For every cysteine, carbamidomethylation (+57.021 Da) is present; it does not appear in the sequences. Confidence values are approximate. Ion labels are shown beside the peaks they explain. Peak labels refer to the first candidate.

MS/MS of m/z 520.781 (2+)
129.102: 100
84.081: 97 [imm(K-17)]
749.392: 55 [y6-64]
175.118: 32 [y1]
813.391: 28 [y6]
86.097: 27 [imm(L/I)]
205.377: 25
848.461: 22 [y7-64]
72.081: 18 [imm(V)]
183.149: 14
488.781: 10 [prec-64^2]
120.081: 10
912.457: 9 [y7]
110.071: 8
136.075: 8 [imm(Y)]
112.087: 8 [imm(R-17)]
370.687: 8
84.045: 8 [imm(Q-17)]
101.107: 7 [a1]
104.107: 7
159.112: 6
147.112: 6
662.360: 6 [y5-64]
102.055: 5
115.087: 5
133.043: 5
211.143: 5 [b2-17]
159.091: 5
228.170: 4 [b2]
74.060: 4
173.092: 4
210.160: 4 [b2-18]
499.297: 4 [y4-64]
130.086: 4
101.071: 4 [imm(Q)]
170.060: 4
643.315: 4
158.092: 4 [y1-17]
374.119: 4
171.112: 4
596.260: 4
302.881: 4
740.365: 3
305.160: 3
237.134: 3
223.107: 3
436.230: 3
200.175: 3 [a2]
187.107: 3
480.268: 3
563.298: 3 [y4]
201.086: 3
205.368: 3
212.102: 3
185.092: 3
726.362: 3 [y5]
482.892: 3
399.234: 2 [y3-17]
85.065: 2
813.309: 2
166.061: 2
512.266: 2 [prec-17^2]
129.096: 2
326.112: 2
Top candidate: KVSYM[+15.9949]QLR - 0.99
Modifications: oxidation on M5 | Intensity explained: 57% | Backbone bonds with an ion: 5 of 7 | Protein's organism: Mus musculus | Stretches of unproven order: M5-L7

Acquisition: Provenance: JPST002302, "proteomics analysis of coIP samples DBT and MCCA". Organism: Mus musculus. Digestion was done with trypsin. Spectra were acquired by HCD fragmentation; the instrument was Q Exactive.